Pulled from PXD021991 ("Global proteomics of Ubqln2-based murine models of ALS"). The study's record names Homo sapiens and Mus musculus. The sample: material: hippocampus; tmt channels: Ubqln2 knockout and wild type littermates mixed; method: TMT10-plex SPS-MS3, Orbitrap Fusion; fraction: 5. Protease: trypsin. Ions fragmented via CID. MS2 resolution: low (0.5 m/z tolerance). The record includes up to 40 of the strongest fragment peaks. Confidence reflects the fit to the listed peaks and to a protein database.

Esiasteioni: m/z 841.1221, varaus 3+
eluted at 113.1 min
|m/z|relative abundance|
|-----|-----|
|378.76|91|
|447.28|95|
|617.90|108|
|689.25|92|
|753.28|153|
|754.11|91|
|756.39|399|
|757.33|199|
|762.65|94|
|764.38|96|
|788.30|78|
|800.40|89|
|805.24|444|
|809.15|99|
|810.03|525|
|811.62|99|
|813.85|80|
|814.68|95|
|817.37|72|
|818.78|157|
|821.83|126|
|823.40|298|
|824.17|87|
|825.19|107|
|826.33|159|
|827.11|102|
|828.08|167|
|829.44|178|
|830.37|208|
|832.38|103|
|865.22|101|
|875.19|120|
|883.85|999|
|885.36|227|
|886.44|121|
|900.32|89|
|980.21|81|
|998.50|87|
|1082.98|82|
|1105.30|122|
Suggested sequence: (tmt)-NVVGQHLQEMGTIEPPDAK(tmt)
ID confidence: 0.90
Other possibilities: none close
Chemical formula: C104[13C]8H183N27[15N]2O34S
Calculated monoisotopic mass: 2520.3412 Da
Share of listed intensity explained: 51%
Backbone bonds with an ion: 6 of 18
Taxon: Mus musculus
Stretches of unproven order: N1-H6, L7-E9, M10-T12, P15-D17, A18-K19
Peak annotations: 378.76 y5++, 447.28 y2, 617.90 b9++, 753.28 b12-H2O++, 756.39 y5, 757.33 y5 M+1, 762.65 b12++, 810.03 b13-H2O++, 818.78 b13++, 829.44 y13++, 883.85 b14++, 885.36 y6, 886.44 y6 M+1, 998.50 y7